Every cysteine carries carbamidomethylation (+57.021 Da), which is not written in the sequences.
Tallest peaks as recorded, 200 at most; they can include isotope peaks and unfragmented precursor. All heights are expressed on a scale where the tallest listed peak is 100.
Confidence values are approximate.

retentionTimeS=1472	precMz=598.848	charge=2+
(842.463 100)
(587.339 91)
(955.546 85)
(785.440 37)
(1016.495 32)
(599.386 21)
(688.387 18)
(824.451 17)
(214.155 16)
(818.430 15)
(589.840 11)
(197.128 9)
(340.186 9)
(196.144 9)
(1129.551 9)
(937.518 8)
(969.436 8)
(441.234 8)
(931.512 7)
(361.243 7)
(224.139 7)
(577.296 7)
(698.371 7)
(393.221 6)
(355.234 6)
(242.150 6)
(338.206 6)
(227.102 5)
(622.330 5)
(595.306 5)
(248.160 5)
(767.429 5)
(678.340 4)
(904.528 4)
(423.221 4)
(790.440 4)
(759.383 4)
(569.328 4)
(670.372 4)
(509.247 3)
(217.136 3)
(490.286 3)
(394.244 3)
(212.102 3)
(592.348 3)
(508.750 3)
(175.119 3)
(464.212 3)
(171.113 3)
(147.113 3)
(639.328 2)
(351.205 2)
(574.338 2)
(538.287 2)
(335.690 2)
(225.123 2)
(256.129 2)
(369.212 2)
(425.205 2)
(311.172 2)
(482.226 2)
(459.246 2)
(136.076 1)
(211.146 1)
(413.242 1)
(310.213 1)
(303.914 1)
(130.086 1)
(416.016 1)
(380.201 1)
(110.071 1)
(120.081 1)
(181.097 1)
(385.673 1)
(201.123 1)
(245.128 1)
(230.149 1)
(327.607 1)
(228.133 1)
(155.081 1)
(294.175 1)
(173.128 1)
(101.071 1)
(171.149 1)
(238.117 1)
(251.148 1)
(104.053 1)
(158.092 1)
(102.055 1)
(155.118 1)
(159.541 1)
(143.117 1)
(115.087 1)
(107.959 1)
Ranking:
  QLLGPTPELTK (confidence 99%)
Mods: none
Intensity explained: 70%
Bonds covered: 9 of 10
Observed mass: 1195.681 Da
Fragment annotation: {"842.463": "y8", "587.339": "y5", "955.546": "y9", "785.440": "y7", "688.387": "y6", "824.451": "y8-H2O", "214.155": "a2", "589.840": "p-H2O^2+", "340.186": "int(PEL)", "441.234": "int(TPEL)", "361.243": "y3", "224.139": "b2-H2O", "393.221": "y7^2+", "355.234": "b3", "242.150": "b2", "338.206": "b3-NH3", "227.102": "int(PE)", "248.160": "y2", "767.429": "y7-H2O", "569.328": "y5-H2O", "670.372": "y6-H2O", "490.286": "y4", "394.244": "b4-H2O", "592.348": "b6-H2O", "171.113": "int(LG)", "147.113": "y1", "538.287": "int(PTPEL)", "335.690": "y6-H2O^2+", "225.123": "b2-NH3", "256.129": "int(GPT)", "369.212": "int(LGPT)", "425.205": "int(PTPE)", "130.086": "y1-NH3", "230.149": "y2-H2O", "155.081": "int(GP)", "294.175": "y5^2+", "101.071": "a1", "238.117": "int(GPT-H2O)", "102.055": "E immonium", "143.117": "int(LG-CO)"}

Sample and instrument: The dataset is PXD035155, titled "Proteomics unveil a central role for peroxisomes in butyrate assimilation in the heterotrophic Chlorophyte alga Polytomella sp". Sample origin: Polytomella sp. SAG 198.80. Conditions of this sample: strain: SAG 198.80; material: cells; medium: HAP medium with acetate (1 gC/L); time: exponential growth phase. Proteolysis: trypsin. Acquisition instrument: Q Exactive HF.